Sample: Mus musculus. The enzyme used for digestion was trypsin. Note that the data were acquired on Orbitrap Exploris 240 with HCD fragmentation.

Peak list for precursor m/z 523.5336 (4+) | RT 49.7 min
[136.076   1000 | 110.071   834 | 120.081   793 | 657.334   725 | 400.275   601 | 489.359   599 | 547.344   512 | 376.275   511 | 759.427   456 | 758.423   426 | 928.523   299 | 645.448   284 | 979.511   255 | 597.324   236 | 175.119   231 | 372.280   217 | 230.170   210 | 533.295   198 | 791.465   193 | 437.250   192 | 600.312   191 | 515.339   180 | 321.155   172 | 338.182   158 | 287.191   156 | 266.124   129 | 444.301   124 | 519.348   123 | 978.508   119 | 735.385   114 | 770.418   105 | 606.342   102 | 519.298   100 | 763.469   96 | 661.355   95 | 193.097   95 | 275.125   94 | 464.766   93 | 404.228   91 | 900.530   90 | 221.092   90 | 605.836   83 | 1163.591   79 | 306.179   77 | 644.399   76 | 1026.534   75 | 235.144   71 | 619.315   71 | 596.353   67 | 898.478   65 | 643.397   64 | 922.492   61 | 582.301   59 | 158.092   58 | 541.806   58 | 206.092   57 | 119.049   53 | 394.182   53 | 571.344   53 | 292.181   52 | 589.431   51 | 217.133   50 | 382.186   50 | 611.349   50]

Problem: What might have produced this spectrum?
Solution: (+229.16)-GLFPFHHQQIGYVYR
Estimated confidence: near certain

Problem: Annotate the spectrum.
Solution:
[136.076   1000 imm Y | 110.071   834 imm H | 120.081   793 imm F | 657.334   725 y5 | 400.275   601 b2 | 489.359   599 unknown | 547.344   512 b3 | 376.275   511 unknown | 759.427   456 unknown | 758.423   426 unknown | 928.523   299 b6 | 645.448   284 unknown | 979.511   255 unknown | 597.324   236 b8²⁺ | 175.119   231 y1 | 372.280   217 a2 | 230.170   210 tag ion | 533.295   198 b7²⁺ | 791.465   193 b5 | 437.250   192 y3 | 600.312   191 y4 | 515.339   180 unknown | 321.155   172 y2-NH3 | 338.182   158 y2 | 287.191   156 b1 | 266.124   129 HQ internal | 444.301   124 unknown | 519.348   123 a3 | 978.508   119 unknown | 735.385   114 unknown | 770.418   105 y6 | 606.342   102 unknown | 519.298   100 unknown | 763.469   96 a5 | 661.355   95 b9²⁺ | 193.097   95 GY-CO internal | 275.125   94 HH internal | 464.766   93 b6²⁺ | 404.228   91 unknown | 900.530   90 a6 | 221.092   90 GY internal | 605.836   83 unknown | 1163.591   79 y9 | 306.179   77 unknown | 644.399   76 b4 | 1026.534   75 y8 | 235.144   71 unknown | 619.315   71 unknown | 596.353   67 unknown | 898.478   65 y7 | 643.397   64 unknown | 922.492   61 unknown | 582.301   59 y9²⁺ | 158.092   58 y1-NH3 | 541.806   58 unknown | 206.092   57 unknown | 119.049   53 unknown | 394.182   53 HQQ internal | 571.344   53 unknown | 292.181   52 unknown | 589.431   51 unknown | 217.133   50 unknown | 382.186   50 PFH internal | 611.349   50 unknown]
Likely also present: (+229.16)-TIAQDYGVLK(+229.16) (3+, m/z 522.65): y1 376.275, b2 444.301, y2 489.359, b3 515.339, b4 643.397, y4 645.448, b5 758.423, b7 978.508